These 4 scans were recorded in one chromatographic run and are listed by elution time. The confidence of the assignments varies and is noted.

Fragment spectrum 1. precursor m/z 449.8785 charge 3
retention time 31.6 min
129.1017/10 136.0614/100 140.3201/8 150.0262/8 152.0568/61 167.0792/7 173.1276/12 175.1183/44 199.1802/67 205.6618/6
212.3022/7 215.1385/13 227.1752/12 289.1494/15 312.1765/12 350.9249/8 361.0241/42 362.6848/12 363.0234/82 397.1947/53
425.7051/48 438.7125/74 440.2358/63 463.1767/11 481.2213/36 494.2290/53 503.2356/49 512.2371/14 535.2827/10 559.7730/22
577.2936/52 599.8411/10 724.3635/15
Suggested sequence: ILETS(+79.97)FHQHR
Posterior probability: 95%
Lower-ranked matches: ILET(+79.97)SFHQHR (prob. 5%)
The fragments leave the site open.
Intensity explained: 35%; Bonds covered: 6 of 9; Source protein: Cytospin-B (SPECC1, Q5M775)
Peak annotations for the leading candidate: a_2+ 199.1802, y_3+ 440.2358, y_6-H3PO4++ 397.1947, y_4+ 577.2936, y_1+ 175.1183, y_5+ 724.3635, y_4++ 289.1494, y_8-H3PO4++ 512.2371, b_2+ 227.1752, y_2+ 312.1765, y_5++ 362.6848

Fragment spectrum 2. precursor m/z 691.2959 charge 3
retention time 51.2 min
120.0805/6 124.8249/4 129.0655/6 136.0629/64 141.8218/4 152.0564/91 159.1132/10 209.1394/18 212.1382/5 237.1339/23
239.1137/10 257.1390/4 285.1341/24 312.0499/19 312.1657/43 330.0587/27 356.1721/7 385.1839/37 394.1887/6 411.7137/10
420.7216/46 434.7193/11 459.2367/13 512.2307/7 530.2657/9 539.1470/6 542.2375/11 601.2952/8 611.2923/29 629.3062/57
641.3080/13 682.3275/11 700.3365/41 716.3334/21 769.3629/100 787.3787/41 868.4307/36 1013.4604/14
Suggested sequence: HTFSGVASVES(+79.97)SSGEAFHVG
Posterior probability: 45%
Lower-ranked matches: HTFSGVASVESS(+79.97)SGEAFHVG (prob. 25%); HTFSGVASVESSS(+79.97)GEAFHVG (prob. 15%)
The fragments leave the site open.
Source protein: Alpha-2-HS-glycoprotein (AHSG, P12763)
Peak annotations for the leading candidate: b_8-H2O+ 769.3629, b_6+ 629.3062, y_3+ 312.1657, b_8+ 787.3787, b_7+ 700.3365, b_8-H2O++ 385.1839, b_9-H2O+ 868.4307, b_6-H2O+ 611.2923, int(FH) 285.1341, int(HV) 237.1339, y_7+ 716.3334, int(HV-CO) 209.1394, y_4+ 459.2367, y_6-H2O+ 641.3080, b_9-H2O++ 434.7193, b_7-H2O+ 682.3275, b_2+ 239.1137, y_5+ 530.2657, b_5-H2O+ 512.2307, int(AFH) 356.1721, imm F 120.0805, b_8++ 394.1887, int(FH-CO) 257.1390

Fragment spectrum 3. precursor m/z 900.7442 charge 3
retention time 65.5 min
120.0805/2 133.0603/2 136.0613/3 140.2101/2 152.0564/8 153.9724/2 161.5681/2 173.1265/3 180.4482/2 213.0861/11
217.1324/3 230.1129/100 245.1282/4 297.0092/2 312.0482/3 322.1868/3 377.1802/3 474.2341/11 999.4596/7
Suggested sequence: SLGSVS(+79.97)PSSSGFSSPHSGSTISIPFPN
Posterior probability: 15%
Lower-ranked matches: SLGSVSPSSSGFSS(+79.97)PHSGSTISIPFPN (prob. 10%)
The fragments leave the site open.
Peak annotations for the leading candidate: y_2+ 230.1129, y_2-NH3+ 213.0861, y_4+ 474.2341, int(PF) 245.1282, int(PF-CO) 217.1324, y_3+ 377.1802, a_2+ 173.1265, y_1+ 133.0603, imm F 120.0805

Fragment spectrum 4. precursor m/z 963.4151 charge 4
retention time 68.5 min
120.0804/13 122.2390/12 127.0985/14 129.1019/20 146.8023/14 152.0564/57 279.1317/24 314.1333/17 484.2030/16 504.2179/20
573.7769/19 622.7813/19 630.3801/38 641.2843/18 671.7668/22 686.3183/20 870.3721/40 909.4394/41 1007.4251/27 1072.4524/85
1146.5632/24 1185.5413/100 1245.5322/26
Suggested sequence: HNLFEDNMALPSES(+79.97)VSSLTDLKPPTGS(+79.97)NQAS(+79.97)PAR
Posterior probability: 10%
Lower-ranked matches: HNLFEDNMALPSESVS(+79.97)SLTDLKPPTGS(+79.97)NQAS(+79.97)PAR (prob. 10%); HNLFEDNMALPSESVSS(+79.97)LTDLKPPTGS(+79.97)NQAS(+79.97)PAR (prob. 5%); HNLFEDNMALPS(+79.97)ESVSSLTDLKPPTGS(+79.97)NQAS(+79.97)PAR (prob. 5%)
The fragments leave the site open.
Peak annotations for the leading candidate: b_10+ 1185.5413, b_9+ 1072.4524, b_7+ 870.3721, y_12++ 671.7668, y_12-H3PO4++ 622.7813, int(PSE) 314.1333, imm F 120.0804

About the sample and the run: Species: Homo sapiens. Sample details: material: cancer cell line. Cleaved with trypsin. The data come from Q Exactive Plus.